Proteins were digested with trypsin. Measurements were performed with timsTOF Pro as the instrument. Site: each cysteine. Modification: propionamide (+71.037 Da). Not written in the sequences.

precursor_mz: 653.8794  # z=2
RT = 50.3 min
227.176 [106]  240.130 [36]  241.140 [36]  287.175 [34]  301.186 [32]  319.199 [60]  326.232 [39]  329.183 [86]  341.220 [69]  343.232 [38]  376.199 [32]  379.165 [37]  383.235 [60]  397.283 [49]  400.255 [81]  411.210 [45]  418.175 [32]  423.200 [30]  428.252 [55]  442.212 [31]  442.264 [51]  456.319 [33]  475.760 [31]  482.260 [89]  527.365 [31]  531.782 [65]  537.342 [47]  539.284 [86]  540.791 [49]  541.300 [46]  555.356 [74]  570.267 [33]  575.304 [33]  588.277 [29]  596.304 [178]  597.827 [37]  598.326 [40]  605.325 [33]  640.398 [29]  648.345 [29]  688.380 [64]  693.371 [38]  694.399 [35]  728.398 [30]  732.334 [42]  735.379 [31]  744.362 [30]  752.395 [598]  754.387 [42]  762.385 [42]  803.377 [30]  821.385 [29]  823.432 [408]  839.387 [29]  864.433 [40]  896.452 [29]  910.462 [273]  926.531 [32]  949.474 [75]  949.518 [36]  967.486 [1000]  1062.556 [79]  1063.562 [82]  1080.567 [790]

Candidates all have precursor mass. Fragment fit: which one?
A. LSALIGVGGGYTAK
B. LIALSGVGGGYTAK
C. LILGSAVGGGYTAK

(C)
Counting the matched b and y ions gives 6 for A, 10 for B and 13 for C.

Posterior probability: 99%
Annotation: [(227.176, "b2"), (301.186, "y3-H2O"), (319.199, "y3"), (329.183, "int LGSA"), (379.165, "int GGYT"), (397.283, "b4"), (482.260, "y4"), (531.782, "y12-H2O(2+)"), (537.342, "b6-H2O"), (539.284, "y5"), (540.791, "y12(2+)"), (555.356, "b6"), (596.304, "y6"), (735.379, "y8-NH3"), (752.395, "y8"), (823.432, "y9"), (910.462, "y10"), (949.474, "y11-H2O"), (967.486, "y11"), (1062.556, "y12-H2O"), (1063.562, "y12-NH3"), (1080.567, "y12")]